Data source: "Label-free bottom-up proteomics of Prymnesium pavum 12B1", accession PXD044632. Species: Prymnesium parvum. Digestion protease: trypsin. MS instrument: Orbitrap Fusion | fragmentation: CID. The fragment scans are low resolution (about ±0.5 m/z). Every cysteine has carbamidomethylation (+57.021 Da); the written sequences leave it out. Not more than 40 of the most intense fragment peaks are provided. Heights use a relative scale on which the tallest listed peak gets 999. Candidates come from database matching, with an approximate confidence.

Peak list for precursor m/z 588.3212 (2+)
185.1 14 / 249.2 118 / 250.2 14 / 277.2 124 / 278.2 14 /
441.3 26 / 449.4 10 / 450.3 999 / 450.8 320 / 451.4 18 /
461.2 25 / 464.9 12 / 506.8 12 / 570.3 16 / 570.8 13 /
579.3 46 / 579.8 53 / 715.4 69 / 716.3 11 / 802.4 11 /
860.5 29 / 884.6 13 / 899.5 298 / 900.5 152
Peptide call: YLPSPTTLQR
Assignment confidence: highly likely, 90%
Backbone bonds with an ion: 2 of 9
Source protein: U-box domain-containing protein (AB1Y20_011561, A0AB34IGV7)
Position in protein: 775-784
Taxon: Prymnesium parvum
Measured neutral mass: 1174.628 Da
Residues the ladder does not order: Y1-L2, P3-S4, P5-R10
Assigned peaks: 715.4 -> y6 | 899.5 -> y8 | 450.3 -> y8 2+ | 277.2 -> b2 | 461.2 -> b4 | 441.3 -> y8-H2O 2+ | 249.2 -> a2 | 579.3 -> parent-H2O 2+ | 716.3 -> y6 13C | 900.5 -> y8 13C